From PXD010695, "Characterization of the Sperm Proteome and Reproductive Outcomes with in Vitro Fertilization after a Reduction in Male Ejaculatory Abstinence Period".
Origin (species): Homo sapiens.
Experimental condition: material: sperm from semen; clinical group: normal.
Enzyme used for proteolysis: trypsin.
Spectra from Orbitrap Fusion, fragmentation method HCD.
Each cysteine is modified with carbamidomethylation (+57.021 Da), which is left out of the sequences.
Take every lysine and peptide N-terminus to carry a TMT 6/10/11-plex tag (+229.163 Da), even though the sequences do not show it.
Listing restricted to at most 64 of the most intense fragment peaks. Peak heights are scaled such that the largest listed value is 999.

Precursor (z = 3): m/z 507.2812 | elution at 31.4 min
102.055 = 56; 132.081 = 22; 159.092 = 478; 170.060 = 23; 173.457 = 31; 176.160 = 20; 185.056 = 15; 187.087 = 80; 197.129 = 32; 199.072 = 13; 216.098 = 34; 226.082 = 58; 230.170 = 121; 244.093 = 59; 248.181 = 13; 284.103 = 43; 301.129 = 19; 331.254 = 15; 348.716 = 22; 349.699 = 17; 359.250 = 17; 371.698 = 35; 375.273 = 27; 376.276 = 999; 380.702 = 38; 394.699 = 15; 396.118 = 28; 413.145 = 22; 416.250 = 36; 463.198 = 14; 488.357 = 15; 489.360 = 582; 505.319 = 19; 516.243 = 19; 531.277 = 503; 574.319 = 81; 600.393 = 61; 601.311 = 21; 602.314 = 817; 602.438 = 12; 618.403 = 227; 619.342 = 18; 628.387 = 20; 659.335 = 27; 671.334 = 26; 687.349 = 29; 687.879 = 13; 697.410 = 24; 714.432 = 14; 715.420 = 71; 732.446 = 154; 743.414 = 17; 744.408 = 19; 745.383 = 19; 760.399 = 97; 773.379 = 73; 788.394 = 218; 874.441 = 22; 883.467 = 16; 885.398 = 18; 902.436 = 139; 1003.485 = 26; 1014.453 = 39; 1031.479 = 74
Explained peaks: y1 +K at 376.276 | y2 +L at 489.360 | y3 +E at 618.403 | y4 +N at 732.446 | b1 +W at 416.250 | b2 +D at 531.277 | b3 +A at 602.314 | b4 +W at 788.394 | b5 +N at 902.436 | b6 +E at 1031.479 | y1-NH3 at 359.250 | y3-H2O at 600.393 | y4-H2O at 714.432 | y4-NH3 at 715.420 | b6-NH3 at 1014.453 | a3 at 574.319 | a4 at 760.399 | a5 at 874.441 | a6 at 1003.485 | internal-NE-CO at 216.098 | internal-NE-H2O at 226.082 | internal-NE at 244.093 | internal-WN at 301.129 | imm(E) at 102.055 | imm(W) at 159.092 | tag ion at 230.170
Leading candidate: WDAWNELK, probability 99%
Mods: only the fixed ones
Molecular formula: C66[13C]8H108N14[15N]2O18
Monoisotopic mass: 1518.8237 Da
Explained intensity: 84%
Cleavages seen: 7 of 7
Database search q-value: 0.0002
Protein: Acyl-CoA-binding protein (DBI, P07108)
Position in protein: 56-63